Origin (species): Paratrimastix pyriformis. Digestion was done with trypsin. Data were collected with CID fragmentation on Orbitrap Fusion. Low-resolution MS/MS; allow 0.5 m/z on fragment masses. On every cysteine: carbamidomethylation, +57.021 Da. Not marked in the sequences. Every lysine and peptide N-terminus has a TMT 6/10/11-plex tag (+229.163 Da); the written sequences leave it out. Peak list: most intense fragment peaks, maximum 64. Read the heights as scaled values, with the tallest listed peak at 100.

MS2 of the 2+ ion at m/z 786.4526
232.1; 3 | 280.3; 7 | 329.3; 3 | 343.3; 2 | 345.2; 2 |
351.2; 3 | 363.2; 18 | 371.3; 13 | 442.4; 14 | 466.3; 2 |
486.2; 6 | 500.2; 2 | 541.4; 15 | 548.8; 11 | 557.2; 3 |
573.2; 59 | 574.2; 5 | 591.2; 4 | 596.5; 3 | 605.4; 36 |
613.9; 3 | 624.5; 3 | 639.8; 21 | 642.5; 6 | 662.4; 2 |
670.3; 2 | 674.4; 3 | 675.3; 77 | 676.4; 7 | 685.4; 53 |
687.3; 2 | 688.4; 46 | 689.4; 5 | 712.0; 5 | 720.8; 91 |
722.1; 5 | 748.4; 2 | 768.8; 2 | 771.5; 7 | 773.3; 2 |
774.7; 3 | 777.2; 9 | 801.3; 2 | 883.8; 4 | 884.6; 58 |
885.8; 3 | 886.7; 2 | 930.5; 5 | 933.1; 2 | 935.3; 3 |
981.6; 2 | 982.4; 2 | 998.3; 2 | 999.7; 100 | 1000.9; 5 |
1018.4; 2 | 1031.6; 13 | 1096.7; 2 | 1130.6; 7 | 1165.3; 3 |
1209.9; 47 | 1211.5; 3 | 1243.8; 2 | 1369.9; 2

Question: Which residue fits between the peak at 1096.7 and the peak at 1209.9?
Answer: gap=113.2; residue=leucine or isoleucine (L/I); residue mass=113.1

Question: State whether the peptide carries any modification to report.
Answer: No reportable modification.

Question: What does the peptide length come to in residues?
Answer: The peptide has 12 residues.

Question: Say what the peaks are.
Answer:
b1 329.3
y3-H2O 345.2
y3 363.2
b2 442.4
b3 541.4
y5 573.2
y5 iso1 574.2
b4-H2O 624.5
b4 642.5
y6-H2O 670.3
y6 688.4
y6 iso1 689.4
b5 771.5
precursor-H2O++ 777.2
y7 801.3
b6 884.6
b6 iso1 885.8
y8 930.5
b7-H2O 981.6
b7 999.7
y9 1031.6
b8 1096.7
y10 1130.6
b9 1209.9
b10 1369.9

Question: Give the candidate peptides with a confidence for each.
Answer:
1) VIVTEIDPICAL 99%

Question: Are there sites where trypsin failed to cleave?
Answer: There are none.